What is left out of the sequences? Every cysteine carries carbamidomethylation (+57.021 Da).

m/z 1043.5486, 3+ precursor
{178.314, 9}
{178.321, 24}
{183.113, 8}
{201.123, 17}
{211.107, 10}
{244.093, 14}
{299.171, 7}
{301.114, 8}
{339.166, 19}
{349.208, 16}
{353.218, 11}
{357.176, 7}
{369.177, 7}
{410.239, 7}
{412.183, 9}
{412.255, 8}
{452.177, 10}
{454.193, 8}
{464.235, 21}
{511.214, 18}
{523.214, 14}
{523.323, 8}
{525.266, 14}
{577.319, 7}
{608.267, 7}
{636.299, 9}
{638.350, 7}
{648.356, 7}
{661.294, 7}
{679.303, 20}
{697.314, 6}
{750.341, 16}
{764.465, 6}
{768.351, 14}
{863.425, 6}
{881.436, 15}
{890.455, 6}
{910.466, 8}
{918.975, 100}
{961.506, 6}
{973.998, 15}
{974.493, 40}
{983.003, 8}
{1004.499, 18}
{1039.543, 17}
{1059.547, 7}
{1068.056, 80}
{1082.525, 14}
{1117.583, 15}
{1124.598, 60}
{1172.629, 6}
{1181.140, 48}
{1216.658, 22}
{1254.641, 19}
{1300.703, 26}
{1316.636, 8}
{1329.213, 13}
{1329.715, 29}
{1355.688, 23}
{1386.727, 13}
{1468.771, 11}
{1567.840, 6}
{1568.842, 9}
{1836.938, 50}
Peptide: EVQDGPAALIGLQPGDVITHLNNQAIDTTK
Estimated confidence: 0.99
Modifications: none
Chemical formula: C135H222N38O47
Monoisotopic mass: 3127.6150 Da
Precursor error: +2.9 ppm
Matched intensity: 86%
Matched peaks:
201.123: a2
211.107: b2-H2O
244.093: int(QD)
299.171: int(GLQ)
301.114: int(QDG)
339.166: b3-H2O
349.208: y3
353.218: int(PAAL)
357.176: b3
369.177: int(PGDV)
412.255: int(IGLQ)
454.193: b4-H2O
464.235: y4
511.214: b5-H2O
523.323: int(PAALIG)
577.319: y5
608.267: b6-H2O
648.356: y6
679.303: b7-H2O
697.314: b7
750.341: b8-H2O
768.351: b8
863.425: b9-H2O
881.436: b9
890.455: y8
910.466: y17-NH3^2
918.975: y17^2
973.998: y18-H2O^2
974.493: y18-NH3^2
983.003: y18^2
1004.499: y9
1039.543: y19^2
1059.547: y20-NH3^2
1068.056: y20^2
1117.583: y10
1124.598: y21^2
1172.629: y22-NH3^2
1181.140: y22^2
1216.658: y23^2
1254.641: y11
1300.703: y25^2
1329.213: y26^2
1329.715: y26^2 13C
1355.688: y12
1386.727: y27^2
1468.771: y13
1567.840: y14
1568.842: y14 13C
1836.938: y17

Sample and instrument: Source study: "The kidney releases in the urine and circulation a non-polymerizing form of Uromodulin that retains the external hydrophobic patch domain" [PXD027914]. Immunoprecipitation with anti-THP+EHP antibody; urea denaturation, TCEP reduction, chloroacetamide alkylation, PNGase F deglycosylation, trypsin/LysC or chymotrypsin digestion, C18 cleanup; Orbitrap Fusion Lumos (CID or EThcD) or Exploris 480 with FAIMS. Digestion protease: trypsin. Fragmentation by HCD.